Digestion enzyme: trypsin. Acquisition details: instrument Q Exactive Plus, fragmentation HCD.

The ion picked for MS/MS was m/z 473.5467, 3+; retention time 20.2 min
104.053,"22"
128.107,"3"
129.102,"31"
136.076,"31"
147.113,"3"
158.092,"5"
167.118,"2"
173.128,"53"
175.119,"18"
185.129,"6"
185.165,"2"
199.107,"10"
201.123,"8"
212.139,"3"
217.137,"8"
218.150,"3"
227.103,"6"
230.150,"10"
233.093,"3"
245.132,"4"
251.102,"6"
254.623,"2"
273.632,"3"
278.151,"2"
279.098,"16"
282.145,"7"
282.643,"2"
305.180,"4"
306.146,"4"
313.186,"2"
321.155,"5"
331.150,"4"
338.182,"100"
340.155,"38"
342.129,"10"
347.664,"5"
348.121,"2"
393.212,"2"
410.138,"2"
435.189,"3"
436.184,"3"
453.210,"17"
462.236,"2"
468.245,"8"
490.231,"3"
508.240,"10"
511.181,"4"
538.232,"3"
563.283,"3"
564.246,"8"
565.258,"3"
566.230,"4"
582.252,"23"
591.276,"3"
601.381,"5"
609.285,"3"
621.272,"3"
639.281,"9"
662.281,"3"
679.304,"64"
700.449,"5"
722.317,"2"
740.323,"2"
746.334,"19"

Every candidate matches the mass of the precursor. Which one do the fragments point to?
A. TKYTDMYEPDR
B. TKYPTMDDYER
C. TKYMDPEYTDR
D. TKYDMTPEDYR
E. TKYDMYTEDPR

(D)
How many b and y ions match? 8 for A, 4 for B, 5 for C, 12 for D and 6 for E.

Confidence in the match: 98%
Peaks accounted for:
104.053 M immonium
136.076 Y immonium
158.092 y1-NH3+
175.119 y1+
199.107 int. TP
212.139 b2-H2O+
227.103 int. PE
230.150 b2+
233.093 int. MT
251.102 int. YD-CO
254.623 b4++
279.098 int. YD
321.155 y2-NH3+
331.150 y5-H2O++
338.182 y2+
340.155 y5++
342.129 int. PED
348.121 int. DMT
393.212 b3+
410.138 int. YDM
436.184 y3-NH3+
453.210 y3+
490.231 b4-H2O+
508.240 b4+
538.232 int. KYDM
564.246 y4-H2O+
582.252 y4+
621.272 b5-H2O+
639.281 b5+
662.281 y5-NH3+
679.304 y5+
722.317 b6-H2O+
740.323 b6+